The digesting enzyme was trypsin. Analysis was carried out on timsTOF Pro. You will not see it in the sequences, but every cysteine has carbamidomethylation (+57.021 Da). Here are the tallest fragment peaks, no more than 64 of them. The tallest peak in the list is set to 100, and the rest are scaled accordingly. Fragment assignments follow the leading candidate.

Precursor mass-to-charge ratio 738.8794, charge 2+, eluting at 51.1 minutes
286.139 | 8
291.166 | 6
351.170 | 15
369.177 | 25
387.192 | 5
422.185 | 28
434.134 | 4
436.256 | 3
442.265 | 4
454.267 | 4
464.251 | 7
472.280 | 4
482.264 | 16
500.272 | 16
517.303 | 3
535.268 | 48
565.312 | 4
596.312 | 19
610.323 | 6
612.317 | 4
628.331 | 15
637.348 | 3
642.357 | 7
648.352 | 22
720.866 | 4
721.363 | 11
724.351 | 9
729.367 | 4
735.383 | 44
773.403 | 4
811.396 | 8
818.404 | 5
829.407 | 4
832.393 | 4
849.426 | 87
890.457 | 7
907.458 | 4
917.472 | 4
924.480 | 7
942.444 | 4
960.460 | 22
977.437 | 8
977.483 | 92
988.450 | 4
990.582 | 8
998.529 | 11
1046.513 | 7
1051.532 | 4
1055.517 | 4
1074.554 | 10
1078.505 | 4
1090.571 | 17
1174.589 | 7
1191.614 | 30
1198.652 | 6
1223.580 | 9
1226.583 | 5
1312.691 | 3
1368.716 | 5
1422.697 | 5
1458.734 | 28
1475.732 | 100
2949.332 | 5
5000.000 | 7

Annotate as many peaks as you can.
{"286.139": "b(3)", "369.177": "b(4)-H2O", "387.192": "b(4)", "422.185": "y(3)", "442.265": "internal-VTLQ", "472.280": "a(5)", "482.264": "b(5)-H2O", "500.272": "b(5)", "535.268": "y(4)", "596.312": "y(10)^2", "610.323": "b(6)-H2O", "628.331": "b(6)", "648.352": "y(5)", "735.383": "y(6)", "811.396": "b(8)-H2O", "829.407": "b(8)", "832.393": "y(7)-NH3", "849.426": "y(7)", "924.480": "b(9)-H2O", "960.460": "y(8)-NH3", "977.483": "y(8)", "1090.571": "y(9)", "1174.589": "y(10)-NH3", "1191.614": "y(10)"}

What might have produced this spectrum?
EGVTLQNSILCSR (confident)

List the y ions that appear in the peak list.
y3, y4, y5, y6, y7, y8, y9 and y10.